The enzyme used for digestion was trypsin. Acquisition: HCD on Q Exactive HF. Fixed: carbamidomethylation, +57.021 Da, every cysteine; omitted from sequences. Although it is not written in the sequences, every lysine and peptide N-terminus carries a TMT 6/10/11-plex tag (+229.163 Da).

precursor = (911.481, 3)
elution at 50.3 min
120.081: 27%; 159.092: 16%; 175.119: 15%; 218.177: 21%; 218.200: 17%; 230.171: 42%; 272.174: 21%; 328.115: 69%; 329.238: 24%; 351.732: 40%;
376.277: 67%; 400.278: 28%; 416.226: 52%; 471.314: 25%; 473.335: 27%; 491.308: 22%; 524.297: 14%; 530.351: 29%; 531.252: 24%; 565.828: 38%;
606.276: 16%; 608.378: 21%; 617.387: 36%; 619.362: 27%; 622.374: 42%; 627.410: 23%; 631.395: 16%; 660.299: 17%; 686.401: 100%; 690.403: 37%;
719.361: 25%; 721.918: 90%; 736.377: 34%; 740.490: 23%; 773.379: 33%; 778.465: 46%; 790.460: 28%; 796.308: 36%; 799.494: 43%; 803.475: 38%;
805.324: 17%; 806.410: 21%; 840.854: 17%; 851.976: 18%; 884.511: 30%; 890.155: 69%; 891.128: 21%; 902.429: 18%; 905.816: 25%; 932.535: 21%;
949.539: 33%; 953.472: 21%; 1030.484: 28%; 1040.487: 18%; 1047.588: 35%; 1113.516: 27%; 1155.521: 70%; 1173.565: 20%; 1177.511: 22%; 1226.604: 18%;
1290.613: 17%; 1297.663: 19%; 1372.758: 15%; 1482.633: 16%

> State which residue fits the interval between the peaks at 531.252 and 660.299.
The distance between the peaks is 129.047, which fits the residue mass of glutamate (E), 129.043.

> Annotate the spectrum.
175.119 y1 +R; 272.174 y2 +P; 416.226 y4 +GS; 531.252 y5 +D; 660.299 y6 +E; 773.379 y7 +L; 902.429 y8 +E; 1030.484 y9 +Q; 1177.511 y10 +M[Oxidation]; 1290.613 y11 +L; 351.732 b2^2 +KD; 565.828 b6^2; 622.374 b7^2 +I; 686.401 b8^2 +Q; 721.918 b9^2 +A; 778.465 b10^2 +L; 851.976 b11^2 +M[Oxidation]; 1113.516 y10-64; 1226.604 y11-64; 905.816 p-17^3; 230.171 whole tag

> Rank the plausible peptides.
{"KDLEEGIQALM[Oxidation]QELEDGSPR": "99%"}

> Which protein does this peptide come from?
Somatotropin (Gh1, P01244), residues 139 to 158.

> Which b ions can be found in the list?
b2, b6, b7, b8, b9, b10 and b11.

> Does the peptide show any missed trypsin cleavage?
1 (after K1).

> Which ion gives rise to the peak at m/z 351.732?
You are looking at b2^2 at m/z 351.732, which corresponds to the first 2 residues (KD), charge 2+.